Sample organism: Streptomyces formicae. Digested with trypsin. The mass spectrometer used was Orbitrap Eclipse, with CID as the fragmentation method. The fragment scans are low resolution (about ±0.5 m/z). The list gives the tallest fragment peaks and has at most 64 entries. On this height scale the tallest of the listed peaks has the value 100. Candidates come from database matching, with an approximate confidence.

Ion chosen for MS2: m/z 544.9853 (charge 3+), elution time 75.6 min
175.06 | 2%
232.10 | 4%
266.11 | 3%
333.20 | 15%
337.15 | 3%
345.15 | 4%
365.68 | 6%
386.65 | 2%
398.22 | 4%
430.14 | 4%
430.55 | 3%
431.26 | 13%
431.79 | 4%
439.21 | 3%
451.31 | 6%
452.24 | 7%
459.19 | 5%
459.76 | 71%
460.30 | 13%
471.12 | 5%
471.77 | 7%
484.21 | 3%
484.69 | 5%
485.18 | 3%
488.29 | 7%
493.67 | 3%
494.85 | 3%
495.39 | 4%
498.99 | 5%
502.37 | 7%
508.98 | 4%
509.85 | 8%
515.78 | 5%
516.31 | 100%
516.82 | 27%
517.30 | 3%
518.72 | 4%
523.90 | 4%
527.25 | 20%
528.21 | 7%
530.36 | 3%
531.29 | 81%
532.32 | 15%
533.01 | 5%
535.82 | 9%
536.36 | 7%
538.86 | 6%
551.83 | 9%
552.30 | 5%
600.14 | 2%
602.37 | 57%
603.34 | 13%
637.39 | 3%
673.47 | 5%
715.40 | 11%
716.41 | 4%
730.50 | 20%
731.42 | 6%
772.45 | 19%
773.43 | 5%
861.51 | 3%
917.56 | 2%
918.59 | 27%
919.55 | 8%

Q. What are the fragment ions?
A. 175.06 y1, 531.29 y5, 602.37 y6, 715.40 y7, 772.45 y8, 452.24 y9++, 673.47 b4, 730.50 b5, 861.51 b6, 431.26 b6++, 918.59 b7, 459.76 b7++, 516.31 y11++ or b8++, 551.83 y12++ or b9++, 532.32 y5 iso1, 603.34 y6 iso1, 716.41 y7 iso1, 731.42 b5 iso1, 773.43 y8 iso1, 919.55 b7 iso1

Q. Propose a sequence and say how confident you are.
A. {"[+304.2071]-LIAAGMGIAPSTAR": "99%"}

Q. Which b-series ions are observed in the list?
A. b4, b5, b6 and b7.

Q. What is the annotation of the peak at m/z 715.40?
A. m/z 715.40 is labelled y7, which refers to the last 7 residues (IAPSTAR), charge 1+.

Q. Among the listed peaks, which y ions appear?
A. y1, y5, y6, y7, y8 and y9.